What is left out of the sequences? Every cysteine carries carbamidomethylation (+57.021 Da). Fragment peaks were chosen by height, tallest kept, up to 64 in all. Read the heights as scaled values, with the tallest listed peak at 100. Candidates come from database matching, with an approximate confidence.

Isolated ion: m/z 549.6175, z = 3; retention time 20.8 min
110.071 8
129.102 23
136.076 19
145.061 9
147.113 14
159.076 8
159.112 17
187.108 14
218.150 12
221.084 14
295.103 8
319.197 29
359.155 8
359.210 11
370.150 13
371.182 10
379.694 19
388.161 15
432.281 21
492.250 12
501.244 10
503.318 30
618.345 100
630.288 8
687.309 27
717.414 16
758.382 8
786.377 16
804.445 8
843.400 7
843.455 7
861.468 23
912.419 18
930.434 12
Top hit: YSHIEGVGSVDAITAK
Conf.: confident
PTMs: none
Precursor error: -0.3 ppm
Matched intensity: 88%
Bond coverage: 13 of 15
Order not fixed by the main ion series: Y1-H3
What each peak is: 618.345 (y6); 503.318 (y5); 319.197 (y3); 687.309 (b6); 861.468 (y9); 129.102 (y1-18); 432.281 (y4); 136.076 (imm. Y); 912.419 (b9-18); 159.112 (internal SV-28); 717.414 (y7); 786.377 (b7); 388.161 (b3); 147.113 (y1); 187.108 (internal SV); 370.150 (b3-18); 930.434 (b9); 218.150 (y2); 359.210 (y7^2); 501.244 (b4); 145.061 (internal GS); 359.155 (internal GSVD); 804.445 (y8); 110.071 (imm. H); 758.382 (a7); 630.288 (b5); 843.400 (b8); 843.455 (y9-18)

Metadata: The sample: material: biological traces on historical clothing; extract: SDS-PAGE single band, trypsin digest. Enzymatic digestion was performed using trypsin. Instrument used: Orbitrap Astral.